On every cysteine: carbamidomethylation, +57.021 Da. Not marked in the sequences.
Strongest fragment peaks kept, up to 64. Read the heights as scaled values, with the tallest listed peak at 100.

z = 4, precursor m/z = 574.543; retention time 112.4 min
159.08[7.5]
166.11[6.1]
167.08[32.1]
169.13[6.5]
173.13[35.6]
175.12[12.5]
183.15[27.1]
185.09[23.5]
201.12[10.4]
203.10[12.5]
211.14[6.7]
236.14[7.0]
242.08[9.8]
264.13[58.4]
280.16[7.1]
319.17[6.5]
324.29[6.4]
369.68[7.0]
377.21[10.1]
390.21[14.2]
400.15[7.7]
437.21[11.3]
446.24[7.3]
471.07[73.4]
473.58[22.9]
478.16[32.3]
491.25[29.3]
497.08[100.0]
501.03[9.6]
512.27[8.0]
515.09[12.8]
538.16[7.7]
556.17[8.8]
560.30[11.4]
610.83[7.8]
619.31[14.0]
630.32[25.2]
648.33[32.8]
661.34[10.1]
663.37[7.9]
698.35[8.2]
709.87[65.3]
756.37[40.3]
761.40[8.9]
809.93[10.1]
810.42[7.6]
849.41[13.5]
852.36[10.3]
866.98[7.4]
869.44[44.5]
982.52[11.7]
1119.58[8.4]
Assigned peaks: y1+ = 175.12, y3+ = 319.17, y4+ = 390.21, y5+ = 491.25, y6+ = 619.31, y7+ = 756.37, y8+ = 869.44, y9+ = 982.52, y10+ = 1119.58, y10++ = 560.30, y11++ = 610.83, y12++ = 661.34, y13++ = 709.87, y13+++ = 473.58, y15++ = 809.93, y19+++ = 698.35, b2+ = 203.10, y7-H2O++ = 369.68, b2-H2O+ = 185.09, b14-H2O++ = 761.40, internal PTTH = 437.21, internal PTTHLI = 663.37
Best match: TTS[+79.9663]PPLSIPTTHLIHQTAGSR (75%) or TTSPPLS[+79.9663]IPTTHLIHQTAGSR (10%) or TT[+79.9663]SPPLSIPTTHLIHQTAGSR (5%)
Too few site-determining ions to place the modification firmly.
Neutral mass: 2294.143 Da

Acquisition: The study's record names Macaca mulatta and Rattus norvegicus. Recorded for this sample: material: dorsolateral prefrontal cortex; time: 25.3 years of age; age group: aged; extract: heat-stable fraction, TiO2 phosphopeptide enrichment. Proteolysis: trypsin. Acquisition instrument: Q Exactive.